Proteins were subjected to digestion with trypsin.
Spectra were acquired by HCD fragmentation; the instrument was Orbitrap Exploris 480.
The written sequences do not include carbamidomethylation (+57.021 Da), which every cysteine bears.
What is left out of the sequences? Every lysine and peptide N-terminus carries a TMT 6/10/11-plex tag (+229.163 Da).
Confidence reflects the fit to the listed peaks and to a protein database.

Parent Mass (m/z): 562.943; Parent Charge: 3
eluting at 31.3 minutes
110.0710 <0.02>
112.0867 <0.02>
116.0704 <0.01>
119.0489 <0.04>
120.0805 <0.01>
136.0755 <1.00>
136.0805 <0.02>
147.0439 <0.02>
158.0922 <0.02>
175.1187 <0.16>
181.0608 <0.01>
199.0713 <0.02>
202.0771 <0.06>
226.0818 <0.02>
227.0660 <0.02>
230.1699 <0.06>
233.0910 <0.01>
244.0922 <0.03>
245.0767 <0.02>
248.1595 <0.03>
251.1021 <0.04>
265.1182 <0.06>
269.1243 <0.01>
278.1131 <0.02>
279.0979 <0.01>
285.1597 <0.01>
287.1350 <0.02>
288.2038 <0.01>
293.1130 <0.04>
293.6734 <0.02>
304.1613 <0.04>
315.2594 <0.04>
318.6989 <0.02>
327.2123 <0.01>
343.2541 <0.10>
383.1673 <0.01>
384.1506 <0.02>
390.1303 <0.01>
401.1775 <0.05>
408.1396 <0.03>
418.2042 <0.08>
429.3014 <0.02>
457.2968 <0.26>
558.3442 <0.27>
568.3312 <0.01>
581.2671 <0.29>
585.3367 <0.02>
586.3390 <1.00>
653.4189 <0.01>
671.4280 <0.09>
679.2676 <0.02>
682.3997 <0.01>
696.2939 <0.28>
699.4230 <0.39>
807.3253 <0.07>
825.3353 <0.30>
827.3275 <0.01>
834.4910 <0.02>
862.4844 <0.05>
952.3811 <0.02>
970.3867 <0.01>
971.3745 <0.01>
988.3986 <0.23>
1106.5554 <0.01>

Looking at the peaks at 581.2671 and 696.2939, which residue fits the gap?
The spacing of 115.0268 matches aspartate (D), whose residue mass is 115.0269.

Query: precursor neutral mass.
Multiplying (m/z − 1.00728) by 3 gives a neutral mass of 1685.807 Da.

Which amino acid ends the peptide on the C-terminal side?
R (arginine).

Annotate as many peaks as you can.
[(175.1187, "y1 +R"), (304.1613, "y2 +E"), (418.2042, "y3 +N"), (581.2671, "y4 +Y"), (696.2939, "y5 +D"), (825.3353, "y6 +E"), (988.3986, "y7 +Y"), (343.2541, "b1 +I"), (457.2968, "b2 +N"), (586.3390, "b3 +E"), (699.4230, "b4 +L"), (862.4844, "b5 +Y"), (1106.5554, "b7 +ED"), (158.0922, "y1-NH3"), (287.1350, "y2-NH3"), (401.1775, "y3-NH3"), (679.2676, "y5-NH3"), (807.3253, "y6-H2O"), (970.3867, "y7-H2O"), (971.3745, "y7-NH3"), (568.3312, "b3-H2O"), (682.3997, "b4-NH3"), (315.2594, "a1"), (429.3014, "a2"), (558.3442, "a3"), (671.4280, "a4"), (834.4910, "a5"), (226.0818, "int NE-H2O"), (227.0660, "int ED-H2O"), (244.0922, "int NE"), (245.0767, "int ED"), (251.1021, "int DY-CO"), (265.1182, "int YE-CO"), (278.1131, "int YN"), (279.0979, "int DY"), (293.1130, "int YE"), (390.1303, "int YED-H2O"), (408.1396, "int YED"), (112.0867, "imm. R-NH3"), (136.0755, "imm. Y"), (230.1699, "tag ion")]

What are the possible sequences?
INELYEDYNER - 99%

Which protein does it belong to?
Thioredoxin family protein (EU348_06035, A0A411DK74, Chryseobacterium indologenes), residues 59 to 69.

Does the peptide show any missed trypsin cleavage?
Missed sites: 0.